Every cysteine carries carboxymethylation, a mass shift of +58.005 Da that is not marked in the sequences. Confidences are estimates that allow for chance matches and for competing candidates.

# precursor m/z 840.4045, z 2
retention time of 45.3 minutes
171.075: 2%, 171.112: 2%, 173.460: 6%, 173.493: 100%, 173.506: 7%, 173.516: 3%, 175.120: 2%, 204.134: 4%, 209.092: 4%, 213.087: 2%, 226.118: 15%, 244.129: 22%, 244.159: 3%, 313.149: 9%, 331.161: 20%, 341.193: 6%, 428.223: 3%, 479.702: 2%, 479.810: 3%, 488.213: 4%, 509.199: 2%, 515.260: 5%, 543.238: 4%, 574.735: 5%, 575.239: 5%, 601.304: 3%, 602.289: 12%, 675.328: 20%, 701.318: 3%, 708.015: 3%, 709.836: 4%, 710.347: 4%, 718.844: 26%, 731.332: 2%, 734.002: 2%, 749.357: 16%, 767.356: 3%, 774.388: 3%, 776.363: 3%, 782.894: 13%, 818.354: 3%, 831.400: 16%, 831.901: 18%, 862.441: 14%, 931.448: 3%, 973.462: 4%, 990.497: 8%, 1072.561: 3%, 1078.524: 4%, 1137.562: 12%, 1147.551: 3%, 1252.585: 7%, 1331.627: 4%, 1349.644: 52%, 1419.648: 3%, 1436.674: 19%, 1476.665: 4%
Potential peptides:
1. DKSPDFQLFSSSHGK (prob. 99%)
PTMs: none | Chemical formula: C74H110N20O25 | Intensity explained: 68% | Cleavages seen: 13 of 14
Annotated peaks: y12 (1349.644) | y13^2 (718.844) | b2 (244.129) | y12^2 (675.328) | b3 (331.161) | y13 (1436.674) | p-NH3^2 (831.901) | p-H2O^2 (831.400) | y7 (749.357) | b2-H2O (226.118) | y8 (862.441) | y14^2 (782.894) | y10 (1137.562) | y6 (602.289) | b3-H2O (313.149) | y9 (990.497) | b11 (1252.585) | y3 (341.193) | y5 (515.260) | y2 (204.134) | y9-NH3 (973.462) | b5 (543.238) | y12-H2O (1331.627) | b13 (1476.665) | y13-H2O^2 (709.836) | b9 (1078.524) | int. PDFQ (488.213) | b8 (931.448) | b7 (818.354) | y13-NH3 (1419.648) | y4 (428.223) | y14-NH3^2 (774.388) | b10-H2O (1147.551) | b14^2 (767.356) | int. PD (213.087)

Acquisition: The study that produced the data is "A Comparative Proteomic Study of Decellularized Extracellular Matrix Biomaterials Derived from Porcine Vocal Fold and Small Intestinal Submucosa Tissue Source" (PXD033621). organism=Sus scrofa. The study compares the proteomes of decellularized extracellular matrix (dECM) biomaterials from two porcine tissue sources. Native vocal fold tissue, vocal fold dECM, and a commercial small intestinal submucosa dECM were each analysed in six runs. Sample conditions: material: vocal fold; treatment: native (not decellularized). Cleavage enzyme: trypsin. MS/MS acquired on Orbitrap Fusion.